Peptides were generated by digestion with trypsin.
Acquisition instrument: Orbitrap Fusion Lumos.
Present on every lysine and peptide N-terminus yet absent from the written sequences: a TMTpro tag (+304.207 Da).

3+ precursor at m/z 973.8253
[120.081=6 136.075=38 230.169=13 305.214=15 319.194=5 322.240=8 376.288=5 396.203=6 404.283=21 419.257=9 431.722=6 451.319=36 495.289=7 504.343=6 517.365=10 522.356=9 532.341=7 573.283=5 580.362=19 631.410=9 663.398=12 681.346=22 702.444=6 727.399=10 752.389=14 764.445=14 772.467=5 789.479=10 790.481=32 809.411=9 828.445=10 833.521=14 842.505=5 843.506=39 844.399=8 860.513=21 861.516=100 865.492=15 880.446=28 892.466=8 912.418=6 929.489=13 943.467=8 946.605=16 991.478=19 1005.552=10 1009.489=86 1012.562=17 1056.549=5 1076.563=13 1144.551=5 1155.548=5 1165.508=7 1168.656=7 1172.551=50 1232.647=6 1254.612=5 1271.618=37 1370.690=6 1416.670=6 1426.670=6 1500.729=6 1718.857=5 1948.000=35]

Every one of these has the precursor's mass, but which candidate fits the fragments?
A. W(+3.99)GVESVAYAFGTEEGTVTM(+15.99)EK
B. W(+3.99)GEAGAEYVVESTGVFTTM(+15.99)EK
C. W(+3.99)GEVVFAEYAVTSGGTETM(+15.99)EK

B, which is W(+3.99)GEAGAEYVVESTGVFTTM(+15.99)EK. Number of matched b and y ions: 5 for A, 16 for B and 6 for C.

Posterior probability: 90%
Annotated peaks: immonium F (120.08), immonium Y (136.08), tag ion (305.21), y1 (451.32), b1 (495.29), y2 (580.36), y3-CH4SO (663.40), b3 (681.35), y3 (727.40), b4 (752.39), y4-CH4SO (764.45), b5 (809.41), y4 (828.45), y5-CH4SO (865.49), b6 (880.45), y5 (929.49), b7-H2O (991.48), b7 (1009.49), y6-CH4SO (1012.56), y6 (1076.56), a8 (1144.55), y8-CH4SO (1168.66), b8 (1172.55), y8 (1232.65), b9 (1271.62), b10 (1370.69)